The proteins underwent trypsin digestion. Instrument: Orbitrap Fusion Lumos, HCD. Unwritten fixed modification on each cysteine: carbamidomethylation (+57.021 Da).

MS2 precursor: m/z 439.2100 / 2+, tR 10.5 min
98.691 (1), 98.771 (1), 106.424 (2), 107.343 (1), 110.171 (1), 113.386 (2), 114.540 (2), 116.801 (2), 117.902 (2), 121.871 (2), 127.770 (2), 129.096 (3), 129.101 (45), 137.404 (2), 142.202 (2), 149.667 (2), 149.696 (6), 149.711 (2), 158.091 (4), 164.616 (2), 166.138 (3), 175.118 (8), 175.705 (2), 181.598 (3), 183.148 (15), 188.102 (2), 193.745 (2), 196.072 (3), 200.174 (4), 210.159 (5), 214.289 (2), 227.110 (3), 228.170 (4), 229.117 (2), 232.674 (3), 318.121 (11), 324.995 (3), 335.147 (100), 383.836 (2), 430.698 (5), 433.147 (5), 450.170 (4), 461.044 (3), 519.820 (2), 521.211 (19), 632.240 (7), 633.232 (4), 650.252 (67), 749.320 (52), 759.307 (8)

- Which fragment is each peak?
  175.12 is y1+ +R | 335.15 is y2+ +C | 450.17 is y3+ +D | 521.21 is y4+ +A | 650.25 is y5+ +E | 749.32 is y6+ +V | 228.17 is b2+ +KV | 158.09 is y1-NH3+ | 318.12 is y2-NH3+ | 433.15 is y3-NH3+ | 632.24 is y5-H2O+ | 633.23 is y5-NH3+ | 210.16 is b2-H2O+ | 200.17 is a2+ | 430.70 is precursor-NH3++ | 229.12 is VE internal

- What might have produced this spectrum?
  #1 KVEADCR	0.99

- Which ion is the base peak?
  m/z 335.147 is due to y2+, that is, the last 2 residues (CR), charge 1+.

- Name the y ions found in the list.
  y1, y2, y3, y4, y5 and y6.

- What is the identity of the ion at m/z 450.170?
  The signal at m/z 450.170 is annotated y3+: the last 3 residues (DCR), charge 1+.